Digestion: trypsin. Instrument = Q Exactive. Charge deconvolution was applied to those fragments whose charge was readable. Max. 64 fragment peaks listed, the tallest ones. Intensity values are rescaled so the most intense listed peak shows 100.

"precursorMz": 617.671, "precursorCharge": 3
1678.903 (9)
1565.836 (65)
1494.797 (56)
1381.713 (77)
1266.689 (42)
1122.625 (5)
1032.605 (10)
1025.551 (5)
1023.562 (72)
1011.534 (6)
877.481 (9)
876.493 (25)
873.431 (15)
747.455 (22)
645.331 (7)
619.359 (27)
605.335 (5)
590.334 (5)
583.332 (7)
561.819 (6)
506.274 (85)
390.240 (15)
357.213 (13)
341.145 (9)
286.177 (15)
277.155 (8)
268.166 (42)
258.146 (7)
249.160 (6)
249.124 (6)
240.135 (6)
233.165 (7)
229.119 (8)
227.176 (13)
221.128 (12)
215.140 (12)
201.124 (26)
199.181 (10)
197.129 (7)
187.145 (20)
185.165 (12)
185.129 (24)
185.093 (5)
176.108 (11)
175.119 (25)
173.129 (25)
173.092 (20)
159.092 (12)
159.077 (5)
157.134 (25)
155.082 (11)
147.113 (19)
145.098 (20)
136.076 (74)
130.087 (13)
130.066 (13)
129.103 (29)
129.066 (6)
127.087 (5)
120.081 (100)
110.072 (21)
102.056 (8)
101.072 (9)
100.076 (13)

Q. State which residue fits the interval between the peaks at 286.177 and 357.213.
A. The gap is 71.036, which matches alanine (A), residue mass 71.037.

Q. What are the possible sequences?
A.
1. ATIAIDGSVFEKIPSFR	99%

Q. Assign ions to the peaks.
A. {"E immonium": 102.056, "F immonium": 120.081, "a2": 145.098, "b2-H2O": 155.082, "internal-IA-CO": 157.134, "b2": 173.092, "y1": 175.119, "internal-PS": 185.093, "internal-IA": 185.129, "internal-TI-CO": 187.145, "internal-TI-H2O": 197.129, "internal-ID-CO": 201.124, "internal-TI": 215.140, "internal-ID": 229.119, "internal-EK-H2O": 240.135, "internal-EK": 258.146, "b3-H2O": 268.166, "b3": 286.177, "b4": 357.213, "y4": 506.274, "y9^2": 561.819, "y10^2": 605.335, "y5": 619.359, "y6": 747.455, "y7": 876.493, "y8": 1023.562, "y9": 1122.625, "y11": 1266.689, "y12": 1381.713, "y13": 1494.797, "y14": 1565.836, "y15": 1678.903}

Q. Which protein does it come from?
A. Phosphotransferase (Tb10.70.5800, Q38C41), residues 414 to 430; it is shared, with other genes numbering 1.

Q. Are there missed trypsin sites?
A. Missed sites: 1, after K12.

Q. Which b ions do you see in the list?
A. b2, b3 and b4.